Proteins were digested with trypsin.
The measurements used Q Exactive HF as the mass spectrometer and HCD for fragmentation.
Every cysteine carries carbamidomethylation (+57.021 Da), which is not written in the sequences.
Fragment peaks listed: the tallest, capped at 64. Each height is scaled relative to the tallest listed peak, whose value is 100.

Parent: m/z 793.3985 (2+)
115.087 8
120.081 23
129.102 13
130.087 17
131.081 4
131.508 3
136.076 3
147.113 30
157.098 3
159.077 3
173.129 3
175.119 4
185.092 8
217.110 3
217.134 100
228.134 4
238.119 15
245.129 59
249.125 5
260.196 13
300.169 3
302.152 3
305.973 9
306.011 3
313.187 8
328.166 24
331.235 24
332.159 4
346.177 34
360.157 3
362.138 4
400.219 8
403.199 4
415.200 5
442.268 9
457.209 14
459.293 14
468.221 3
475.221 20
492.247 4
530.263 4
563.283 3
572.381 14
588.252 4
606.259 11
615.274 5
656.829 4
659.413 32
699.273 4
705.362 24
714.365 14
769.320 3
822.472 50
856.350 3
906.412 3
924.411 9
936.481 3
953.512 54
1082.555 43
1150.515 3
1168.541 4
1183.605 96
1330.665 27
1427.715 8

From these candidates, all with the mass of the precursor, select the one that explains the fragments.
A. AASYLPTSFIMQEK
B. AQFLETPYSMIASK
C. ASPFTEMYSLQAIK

Pick C, ASPFTEMYSLQAIK.

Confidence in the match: 99%
Fragment annotation: 147.113 [y1]; 260.196 [y2]; 331.235 [y3]; 459.293 [y4]; 572.381 [y5]; 659.413 [y6]; 822.472 [y7]; 953.512 [y8]; 1082.555 [y9]; 1183.605 [y10]; 1330.665 [y11]; 1427.715 [y12]; 714.365 [y12 2+]; 159.077 [b2]; 403.199 [b4]; 129.102 [y1-H2O]; 130.087 [y1-NH3]; 442.268 [y4-NH3]; 936.481 [y8-NH3]; 656.829 [y11-H2O 2+]; 705.362 [y12-H2O 2+]; 238.119 [b3-H2O]; 615.274 [b6-H2O]; 131.081 [a2]; 228.134 [a3]; 157.098 [int. SP-CO]; 185.092 [int. SP]; 217.134 [int. PF-CO]; 245.129 [int. PF]; 249.125 [int. FT]; 313.187 [int. LQA]; 328.166 [int. PFT-H2O]; 332.159 [int. SPF]; 346.177 [int. PFT]; 362.138 [int. TEM]; 400.219 [int. SLQA]; 475.221 [int. PFTE]; 492.247 [int. YSLQ]; 606.259 [int. PFTEM]; 769.320 [int. PFTEMY]; 120.081 [imm. F]; 136.076 [imm. Y]